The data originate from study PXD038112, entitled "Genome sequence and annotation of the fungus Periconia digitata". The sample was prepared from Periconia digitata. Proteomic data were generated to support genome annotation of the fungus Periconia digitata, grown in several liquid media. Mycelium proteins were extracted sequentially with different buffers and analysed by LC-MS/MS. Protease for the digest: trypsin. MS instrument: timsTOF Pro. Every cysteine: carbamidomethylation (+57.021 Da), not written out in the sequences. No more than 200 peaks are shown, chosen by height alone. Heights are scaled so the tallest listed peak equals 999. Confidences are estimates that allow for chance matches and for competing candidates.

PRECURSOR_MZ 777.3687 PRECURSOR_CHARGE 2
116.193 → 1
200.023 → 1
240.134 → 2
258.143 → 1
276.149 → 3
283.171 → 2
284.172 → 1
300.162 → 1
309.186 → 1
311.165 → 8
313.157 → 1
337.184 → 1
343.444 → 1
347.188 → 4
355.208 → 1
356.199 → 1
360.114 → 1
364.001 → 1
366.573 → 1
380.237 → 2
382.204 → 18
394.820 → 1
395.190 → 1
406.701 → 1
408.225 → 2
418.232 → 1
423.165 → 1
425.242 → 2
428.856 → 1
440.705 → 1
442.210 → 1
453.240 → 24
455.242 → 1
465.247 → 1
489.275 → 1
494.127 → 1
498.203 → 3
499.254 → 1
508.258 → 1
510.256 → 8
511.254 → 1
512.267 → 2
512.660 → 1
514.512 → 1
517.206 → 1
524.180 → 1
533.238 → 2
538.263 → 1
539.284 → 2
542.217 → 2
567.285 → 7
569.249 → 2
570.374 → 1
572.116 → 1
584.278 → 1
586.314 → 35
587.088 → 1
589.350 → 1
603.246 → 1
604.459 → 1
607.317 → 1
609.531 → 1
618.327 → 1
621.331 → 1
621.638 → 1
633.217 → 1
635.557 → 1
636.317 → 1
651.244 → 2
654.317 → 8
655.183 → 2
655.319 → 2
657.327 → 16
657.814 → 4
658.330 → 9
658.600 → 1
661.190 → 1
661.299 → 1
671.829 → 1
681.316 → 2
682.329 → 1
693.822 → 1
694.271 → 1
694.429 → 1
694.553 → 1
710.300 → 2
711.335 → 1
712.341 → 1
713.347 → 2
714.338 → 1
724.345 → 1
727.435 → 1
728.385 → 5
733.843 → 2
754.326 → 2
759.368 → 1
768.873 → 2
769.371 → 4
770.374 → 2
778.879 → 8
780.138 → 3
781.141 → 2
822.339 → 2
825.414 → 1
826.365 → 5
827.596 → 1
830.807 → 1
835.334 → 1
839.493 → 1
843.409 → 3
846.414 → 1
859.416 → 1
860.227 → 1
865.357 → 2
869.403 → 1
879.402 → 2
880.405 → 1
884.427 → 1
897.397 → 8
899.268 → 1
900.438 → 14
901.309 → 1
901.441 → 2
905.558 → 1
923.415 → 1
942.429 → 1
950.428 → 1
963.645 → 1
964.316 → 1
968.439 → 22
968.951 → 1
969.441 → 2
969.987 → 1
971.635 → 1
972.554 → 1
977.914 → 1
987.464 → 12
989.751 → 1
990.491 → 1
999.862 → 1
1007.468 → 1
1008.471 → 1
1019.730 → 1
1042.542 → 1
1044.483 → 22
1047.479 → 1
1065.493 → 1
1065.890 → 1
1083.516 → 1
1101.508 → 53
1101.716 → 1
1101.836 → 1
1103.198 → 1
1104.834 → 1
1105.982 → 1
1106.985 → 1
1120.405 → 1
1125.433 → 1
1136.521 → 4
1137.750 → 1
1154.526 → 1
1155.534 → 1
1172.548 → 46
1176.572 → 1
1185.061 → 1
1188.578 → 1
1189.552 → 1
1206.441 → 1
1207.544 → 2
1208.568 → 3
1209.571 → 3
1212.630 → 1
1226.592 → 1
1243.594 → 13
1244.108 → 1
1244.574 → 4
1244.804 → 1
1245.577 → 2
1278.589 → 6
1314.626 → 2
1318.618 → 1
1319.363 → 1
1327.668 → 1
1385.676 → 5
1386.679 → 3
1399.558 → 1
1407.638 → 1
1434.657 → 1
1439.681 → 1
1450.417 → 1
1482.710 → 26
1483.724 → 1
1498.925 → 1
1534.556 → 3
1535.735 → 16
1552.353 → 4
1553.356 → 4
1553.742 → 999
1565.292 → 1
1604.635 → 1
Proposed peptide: APAAAAGGSGDAAPAAAEK 90%
Modifications: none
Calculated monoisotopic mass: 1552.7481 Da
Cleavages seen: 18 of 18
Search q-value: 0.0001
Cleavage: one end was not made by the enzyme
Ion assignments: 240.13 -> b3, 258.14 -> y2-H2O, 276.15 -> y2, 311.17 -> b4, 347.19 -> y3, 382.20 -> b5, 418.23 -> y4, 442.21 -> y10-NH3^2+, 453.24 -> b6, 510.26 -> b7, 567.29 -> b8, 586.31 -> y6, 636.32 -> b9-H2O, 654.32 -> b9, 655.32 -> b9 isotope, 657.81 -> y16^2+, 711.34 -> b10, 728.39 -> y8, 768.87 -> prec-NH3^2+, 825.41 -> y9-H2O, 826.37 -> b11, 843.41 -> y9, 869.40 -> a12, 879.40 -> b12-H2O, 880.41 -> b12-H2O isotope, 897.40 -> b12, 900.44 -> y10, 901.44 -> y10 isotope, 950.43 -> b13-H2O, 968.44 -> b13, 969.44 -> b13 isotope, 987.46 -> y11, 1044.48 -> y12, 1047.48 -> b14-H2O, 1065.49 -> b14, 1083.52 -> y13-H2O, 1101.51 -> y13, 1136.52 -> b15, 1154.53 -> y14-H2O, 1155.53 -> y14-H2O isotope, 1172.55 -> y14, 1189.55 -> b16-H2O, 1207.54 -> b16, 1243.59 -> y15, 1278.59 -> b17, 1314.63 -> y16, 1385.68 -> y17, 1386.68 -> y17 isotope, 1407.64 -> b18, 1482.71 -> y18, 1483.72 -> y18 isotope, 1553.74 -> prec